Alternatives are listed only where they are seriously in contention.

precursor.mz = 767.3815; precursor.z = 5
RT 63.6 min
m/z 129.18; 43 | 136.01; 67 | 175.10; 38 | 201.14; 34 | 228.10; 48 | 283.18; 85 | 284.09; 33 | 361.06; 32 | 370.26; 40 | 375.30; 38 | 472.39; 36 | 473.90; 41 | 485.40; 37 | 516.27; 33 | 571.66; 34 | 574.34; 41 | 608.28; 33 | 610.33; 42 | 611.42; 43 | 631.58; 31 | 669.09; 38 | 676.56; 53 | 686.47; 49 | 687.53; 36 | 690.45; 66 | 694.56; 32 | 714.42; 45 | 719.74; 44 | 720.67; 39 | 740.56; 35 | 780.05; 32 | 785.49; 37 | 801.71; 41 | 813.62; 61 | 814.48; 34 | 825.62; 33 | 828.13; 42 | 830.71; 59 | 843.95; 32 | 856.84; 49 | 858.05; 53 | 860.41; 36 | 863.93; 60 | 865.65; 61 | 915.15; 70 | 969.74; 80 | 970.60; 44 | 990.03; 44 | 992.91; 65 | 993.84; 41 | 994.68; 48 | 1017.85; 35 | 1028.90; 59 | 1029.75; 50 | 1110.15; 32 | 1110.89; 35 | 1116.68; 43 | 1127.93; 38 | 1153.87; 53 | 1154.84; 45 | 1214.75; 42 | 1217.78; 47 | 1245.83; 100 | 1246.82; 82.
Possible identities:
  LSRDELVK[Formyl]FEPGQSYAGVVQYSHSQMQEHVSLR (90%)
Precursor mass error: +1.9 ppm
Intensity explained: 35%
Cleavages seen: 15 of 32
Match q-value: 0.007
Protein: Collagen alpha-1(VI) chain (COL6A1, P12109)
Residues: 645-677
Species: Homo sapiens
Order not fixed by the main ion series: L1-S2, R3-D4, E5-L6, F9-E10, P11-G12, Q13-S14, A16-H23, Q25-Q27, H29-V30, S31-L32
What each peak is: {"b10": 1245.83, "b10 isotope": 1246.82, "b8": 969.74, "Imm-Y": 136.01, "b7": 813.62, "y18++": 1028.90, "y21++": 1217.78, "b6": 714.42, "b8 isotope": 970.60, "y5": 611.42, "b9 or b20++": 1116.68, "y10": 1214.75, "y1": 175.10, "y9": 1127.93, "y3": 375.30, "b8++": 485.40, "b4": 472.39, "y6": 740.56, "b7 isotope": 814.48, "b2": 201.14, "y19++": 1110.15}

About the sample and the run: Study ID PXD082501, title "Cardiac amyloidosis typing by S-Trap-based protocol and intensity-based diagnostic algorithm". The sample was prepared from Homo sapiens. Sample details: material: endomyocardial biopsy, amyloid-rich microdissected area; clinical group: cardiac amyloidosis; extract: S-Trap tryptic digest. Proteins were cut into peptides with trypsin. The instrument was Orbitrap Fusion, and the fragmentation method was HCD. Fragment masses are of low resolution, good to about 0.5 m/z.